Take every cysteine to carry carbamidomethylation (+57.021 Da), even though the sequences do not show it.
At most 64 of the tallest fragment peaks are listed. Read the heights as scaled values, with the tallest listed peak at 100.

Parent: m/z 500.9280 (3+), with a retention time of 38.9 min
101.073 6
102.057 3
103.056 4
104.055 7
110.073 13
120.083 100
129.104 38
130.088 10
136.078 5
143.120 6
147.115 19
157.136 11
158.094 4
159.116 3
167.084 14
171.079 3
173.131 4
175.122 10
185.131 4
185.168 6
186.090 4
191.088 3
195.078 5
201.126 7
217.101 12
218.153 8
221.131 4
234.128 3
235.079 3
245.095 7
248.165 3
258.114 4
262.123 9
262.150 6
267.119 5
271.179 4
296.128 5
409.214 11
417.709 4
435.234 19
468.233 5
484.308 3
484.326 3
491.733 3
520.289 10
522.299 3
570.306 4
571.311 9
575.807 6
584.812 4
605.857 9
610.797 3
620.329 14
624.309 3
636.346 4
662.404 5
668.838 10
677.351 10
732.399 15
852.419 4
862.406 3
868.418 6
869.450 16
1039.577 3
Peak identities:
147.115  y1
218.153  y2
732.399  y7
435.234  y8++
1039.577  y10
520.289  y10++
584.812  y11++
620.329  y12++
677.351  y13++
262.123  b2
129.104  y1-H2O
130.088  y1-NH3
201.126  y2-NH3
575.807  y11-H2O++
668.838  y13-NH3++
245.095  b2-NH3
234.128  a2
158.094  internal NA-CO
186.090  internal NA
258.114  internal AEG
101.073  Imm-Q
102.057  Imm-E
110.073  Imm-H
120.083  Imm-F
Suggested sequence: FNAEGIHGDLTQAK
Match probability: 99%
Monoisotopic mass: 1499.7369 Da | Mass error: +16.8 ppm | Bond coverage: 8 of 13 | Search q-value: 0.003 | Protein: DEAD-box ATP-dependent RNA helicase CshA (cshA, A0A2X0QDV6) | Location: 265-278 | Protein's organism: Brochothrix thermosphacta | Precursor neutral mass: 1499.762 Da | Termini: one end was not made by the enzyme

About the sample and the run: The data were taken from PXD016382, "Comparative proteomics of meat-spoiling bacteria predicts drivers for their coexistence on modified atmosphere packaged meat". Recorded for this sample: material: bacterial cells; medium: meat simulation medium; time: exponential growth phase. Enzymatic digestion was performed using trypsin. Instrument and fragmentation method: Q Exactive HF-X, HCD.